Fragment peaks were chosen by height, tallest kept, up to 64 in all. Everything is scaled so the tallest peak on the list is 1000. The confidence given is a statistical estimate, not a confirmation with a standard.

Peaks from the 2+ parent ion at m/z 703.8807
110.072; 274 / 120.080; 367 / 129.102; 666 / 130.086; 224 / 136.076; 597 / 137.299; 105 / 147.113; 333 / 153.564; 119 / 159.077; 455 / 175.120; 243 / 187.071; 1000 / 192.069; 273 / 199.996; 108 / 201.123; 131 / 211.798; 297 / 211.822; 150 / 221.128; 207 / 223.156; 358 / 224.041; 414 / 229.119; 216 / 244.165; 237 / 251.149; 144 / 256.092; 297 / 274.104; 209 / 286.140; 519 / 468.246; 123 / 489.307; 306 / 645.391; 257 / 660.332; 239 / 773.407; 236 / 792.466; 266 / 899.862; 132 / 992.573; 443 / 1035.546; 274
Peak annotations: 147.11: y1+, 489.31: y4+, 645.39: y6+, 792.47: y7+, 992.57: y9+, 187.07: b2+, 286.14: b3+, 129.10: y1-H2O+, 130.09: y1-NH3+, 159.08: a2+, 201.12: int. SI, 229.12: int. VE, 120.08: imm. F
Peptide candidates:
  DAVESIFGVKVDK	firm, 99%
Chemical formula: C63H103N15O21; Calculated mass: 1405.7453 Da; Precursor mass error: +1.1 ppm; Explained intensity: 51%; Bonds covered: 7 of 12; Organism: Bacillus subtilis; Measured neutral mass: 1405.747 Da

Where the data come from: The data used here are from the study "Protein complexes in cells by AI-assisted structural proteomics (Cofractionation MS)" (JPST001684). Sample from Bacillus subtilis subsp. subtilis str. 168. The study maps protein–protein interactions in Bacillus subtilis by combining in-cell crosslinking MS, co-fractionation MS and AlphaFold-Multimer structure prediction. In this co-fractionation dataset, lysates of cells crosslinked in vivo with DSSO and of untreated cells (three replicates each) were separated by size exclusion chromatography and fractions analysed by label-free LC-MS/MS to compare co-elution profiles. Conditions of this sample: strain: 168. Proteins were proteolysed with trypsin. The measurements were made on Q Exactive.